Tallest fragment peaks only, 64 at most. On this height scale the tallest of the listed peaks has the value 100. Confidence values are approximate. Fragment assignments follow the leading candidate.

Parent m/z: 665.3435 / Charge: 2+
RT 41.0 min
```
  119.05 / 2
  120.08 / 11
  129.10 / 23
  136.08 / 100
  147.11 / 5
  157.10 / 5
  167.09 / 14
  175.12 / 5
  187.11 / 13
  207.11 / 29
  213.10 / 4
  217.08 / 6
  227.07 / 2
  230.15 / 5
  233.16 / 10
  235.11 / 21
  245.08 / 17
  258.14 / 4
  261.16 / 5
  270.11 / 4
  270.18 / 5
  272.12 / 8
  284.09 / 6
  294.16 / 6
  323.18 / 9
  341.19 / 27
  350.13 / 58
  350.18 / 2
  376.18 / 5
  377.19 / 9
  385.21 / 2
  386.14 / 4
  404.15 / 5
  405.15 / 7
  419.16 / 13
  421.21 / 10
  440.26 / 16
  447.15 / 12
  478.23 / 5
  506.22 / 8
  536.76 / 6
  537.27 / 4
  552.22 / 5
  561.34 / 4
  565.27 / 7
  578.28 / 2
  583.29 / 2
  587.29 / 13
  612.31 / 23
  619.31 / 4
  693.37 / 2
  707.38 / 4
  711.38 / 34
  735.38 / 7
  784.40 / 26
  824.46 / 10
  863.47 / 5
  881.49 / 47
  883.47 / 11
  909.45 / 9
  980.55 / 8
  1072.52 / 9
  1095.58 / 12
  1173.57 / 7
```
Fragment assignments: 147.11 [y1] | 341.19 [y2] | 440.26 [y3] | 612.31 [y5] | 711.38 [y6] | 824.46 [y7] | 881.49 [y8] | 980.55 [y9] | 1095.58 [y10] | 235.11 [b2] | 350.13 [b3] | 506.22 [b5] | 619.31 [b6] | 129.10 [y1-H2O] | 323.18 [y2-H2O] | 537.27 [y4-H2O] | 693.37 [y6-H2O] | 863.47 [y8-H2O] | 583.29 [b11-H2O++] | 207.11 [a2] | 478.23 [a5] | 157.10 [int VG] | 270.18 [int VGI] | 272.12 [int DVG] | 294.16 [int VH[Carbamidomethyl]] | 385.21 [int DVGI] | 136.08 [Y immonium]
Proposed sequence: YADVGIVGDVH[Carbamidomethyl]K (confidence 0.90)
PTMs: carbamidomethylation on H11 | Molecular formula: C59H92N16O19 | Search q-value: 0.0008 | Source protein: Electron transfer flavoprotein subunit alpha (etfA3, Q18AQ5) | Protein positions: 304-315 | Protein's organism: Clostridioides difficile

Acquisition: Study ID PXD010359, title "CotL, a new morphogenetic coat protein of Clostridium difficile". Sampled organism(s): Clostridioides difficile 630. Sample details: strain: 630; material: spores; extract: total spore proteins, urea 8 M. The digest was prepared with trypsin. How were the spectra acquired? On Q Exactive HF, using HCD.